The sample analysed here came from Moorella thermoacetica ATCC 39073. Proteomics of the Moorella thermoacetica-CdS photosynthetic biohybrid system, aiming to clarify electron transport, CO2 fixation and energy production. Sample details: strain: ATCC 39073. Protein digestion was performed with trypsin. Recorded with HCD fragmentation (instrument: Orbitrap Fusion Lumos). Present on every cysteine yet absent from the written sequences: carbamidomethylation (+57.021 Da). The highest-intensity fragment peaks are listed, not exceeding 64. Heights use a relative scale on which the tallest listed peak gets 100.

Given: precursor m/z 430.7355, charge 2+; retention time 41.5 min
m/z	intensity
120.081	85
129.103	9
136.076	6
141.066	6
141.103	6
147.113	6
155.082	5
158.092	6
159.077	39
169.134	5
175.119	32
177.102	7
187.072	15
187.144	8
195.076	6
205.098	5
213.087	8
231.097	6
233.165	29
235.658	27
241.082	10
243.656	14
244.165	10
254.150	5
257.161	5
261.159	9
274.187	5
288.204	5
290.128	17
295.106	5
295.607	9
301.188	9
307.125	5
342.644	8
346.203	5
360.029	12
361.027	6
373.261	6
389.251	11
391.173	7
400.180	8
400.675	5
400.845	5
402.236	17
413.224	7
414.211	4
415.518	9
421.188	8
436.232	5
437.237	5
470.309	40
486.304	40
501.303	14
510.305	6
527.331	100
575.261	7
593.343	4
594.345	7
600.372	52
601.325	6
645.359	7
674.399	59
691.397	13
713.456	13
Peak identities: y5 (527.331); F immonium (120.081); y6 (674.399); y4 (470.309); a2 (159.077); y1 (175.119); y4++ (235.658); b2 (187.072); int(FG-CO) (177.102); y3 (373.261); y1-NH3 (158.092); y5-NH3 (510.305); int(GP) (155.082); int(GPV) (254.150); int(FG) (205.098); y2 (274.187); y2-NH3 (257.161)
Sequences that fit: {"DAFGPVVR": 0.99}
Mods: none
Calculated mass: 859.4552 Da
Cleavages seen: 6 of 7
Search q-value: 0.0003